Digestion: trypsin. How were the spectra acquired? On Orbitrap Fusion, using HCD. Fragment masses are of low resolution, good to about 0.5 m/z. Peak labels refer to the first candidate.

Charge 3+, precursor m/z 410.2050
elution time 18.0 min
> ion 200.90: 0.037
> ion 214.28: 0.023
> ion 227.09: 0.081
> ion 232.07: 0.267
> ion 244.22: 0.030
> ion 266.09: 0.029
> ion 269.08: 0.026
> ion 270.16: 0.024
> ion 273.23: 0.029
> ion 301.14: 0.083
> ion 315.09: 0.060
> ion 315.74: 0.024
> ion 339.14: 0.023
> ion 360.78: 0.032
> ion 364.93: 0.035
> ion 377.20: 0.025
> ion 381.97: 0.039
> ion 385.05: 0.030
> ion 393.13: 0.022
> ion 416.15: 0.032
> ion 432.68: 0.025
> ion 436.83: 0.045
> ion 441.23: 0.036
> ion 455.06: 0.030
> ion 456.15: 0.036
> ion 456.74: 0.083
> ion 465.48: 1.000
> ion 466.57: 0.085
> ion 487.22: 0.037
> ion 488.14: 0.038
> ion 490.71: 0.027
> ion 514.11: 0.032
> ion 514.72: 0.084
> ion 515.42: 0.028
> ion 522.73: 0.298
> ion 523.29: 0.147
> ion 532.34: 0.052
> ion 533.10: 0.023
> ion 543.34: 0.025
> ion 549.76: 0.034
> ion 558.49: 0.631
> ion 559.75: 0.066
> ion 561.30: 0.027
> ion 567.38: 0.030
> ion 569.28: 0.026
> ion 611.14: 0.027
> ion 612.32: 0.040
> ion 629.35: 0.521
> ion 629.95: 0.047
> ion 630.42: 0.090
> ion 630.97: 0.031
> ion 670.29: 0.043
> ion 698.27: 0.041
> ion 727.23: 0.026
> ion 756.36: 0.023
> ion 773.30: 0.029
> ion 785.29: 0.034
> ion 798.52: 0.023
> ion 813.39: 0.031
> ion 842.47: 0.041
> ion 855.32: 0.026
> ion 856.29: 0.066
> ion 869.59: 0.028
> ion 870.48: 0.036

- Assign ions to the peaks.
  232.07 y2 +GR
532.34 y5 +GNE
629.35 y6 +P
465.48 y9++ +GSR
522.73 y10++ +D
558.49 y11++ +A
301.14 b6++

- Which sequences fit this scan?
  IADGSRPGNEGR [high, 99%]

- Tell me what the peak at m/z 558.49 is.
  m/z 558.49 represents y11++, namely the last 11 residues (ADGSRPGNEGR), charge 2+.